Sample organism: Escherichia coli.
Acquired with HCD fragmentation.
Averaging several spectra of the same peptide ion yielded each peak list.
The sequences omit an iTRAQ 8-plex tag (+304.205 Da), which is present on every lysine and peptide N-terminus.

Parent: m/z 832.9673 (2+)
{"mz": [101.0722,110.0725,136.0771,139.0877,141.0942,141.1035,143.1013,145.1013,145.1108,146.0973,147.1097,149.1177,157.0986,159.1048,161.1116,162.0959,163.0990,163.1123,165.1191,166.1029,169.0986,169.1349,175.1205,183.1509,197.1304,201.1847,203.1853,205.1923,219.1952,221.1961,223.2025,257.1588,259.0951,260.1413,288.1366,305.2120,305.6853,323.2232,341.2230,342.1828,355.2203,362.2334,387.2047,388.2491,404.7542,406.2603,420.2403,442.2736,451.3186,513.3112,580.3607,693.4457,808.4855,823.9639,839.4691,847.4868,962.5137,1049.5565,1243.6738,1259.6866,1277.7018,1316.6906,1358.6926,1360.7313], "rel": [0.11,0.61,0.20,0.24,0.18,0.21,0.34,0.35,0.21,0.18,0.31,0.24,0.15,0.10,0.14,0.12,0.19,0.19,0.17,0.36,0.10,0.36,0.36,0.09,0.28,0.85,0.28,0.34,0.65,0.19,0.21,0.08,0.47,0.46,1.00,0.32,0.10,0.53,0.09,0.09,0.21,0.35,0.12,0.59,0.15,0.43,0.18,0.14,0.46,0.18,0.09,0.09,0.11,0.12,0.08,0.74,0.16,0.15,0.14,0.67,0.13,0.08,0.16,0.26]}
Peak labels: y1 at 175.12; y8 at 847.49; y9 at 962.51; y10 at 1049.56; y12 at 1259.69; b1 at 406.26; p-H2O^2 at 823.96; intact tag at 305.21
Top hit: TPLSN[Deamidated]FNVGAIAR
Probability correct: 85%
Other candidates: anything else (prob. 15%)
Theoretical neutral mass: 1663.9200 Da
Protein: Cytidine deaminase (cdd, P0ABF6)
Residues: 66-78
Order not fixed by the main ion series: P2-L3, F6-A12